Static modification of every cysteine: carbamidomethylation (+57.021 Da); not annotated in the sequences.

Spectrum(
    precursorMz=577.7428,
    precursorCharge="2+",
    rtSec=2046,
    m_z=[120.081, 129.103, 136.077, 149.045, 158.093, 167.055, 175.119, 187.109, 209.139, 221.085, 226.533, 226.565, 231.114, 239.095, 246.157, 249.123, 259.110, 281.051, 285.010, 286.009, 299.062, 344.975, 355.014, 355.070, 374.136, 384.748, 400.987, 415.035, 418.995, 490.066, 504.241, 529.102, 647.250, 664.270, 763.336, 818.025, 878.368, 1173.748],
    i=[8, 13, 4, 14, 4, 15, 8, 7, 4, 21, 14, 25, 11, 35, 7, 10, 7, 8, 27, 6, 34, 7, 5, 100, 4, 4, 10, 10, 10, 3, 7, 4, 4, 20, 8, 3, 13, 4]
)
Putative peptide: EFDVCEEAR [99%]
Mods: only the fixed ones
Elemental formula: C47H71N13O19S
Precursor mass error: +0.1 ppm
Matched intensity: 20%
Bond coverage: 6 of 8
Measured neutral mass: 1153.471 Da
What each peak is: 120.081 = F immonium, 158.093 = y1-NH3, 175.119 = y1, 246.157 = y2, 249.123 = a2, 259.110 = b2-H2O, 374.136 = b3-H2O, 504.241 = y4, 647.250 = y5-NH3, 664.270 = y5, 763.336 = y6, 878.368 = y7

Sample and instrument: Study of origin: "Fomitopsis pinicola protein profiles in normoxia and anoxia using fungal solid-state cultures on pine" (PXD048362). Biological source: Fomitopsis pinicola. enzyme=trypsin. What were the spectra measured on? Orbitrap Exploris 480.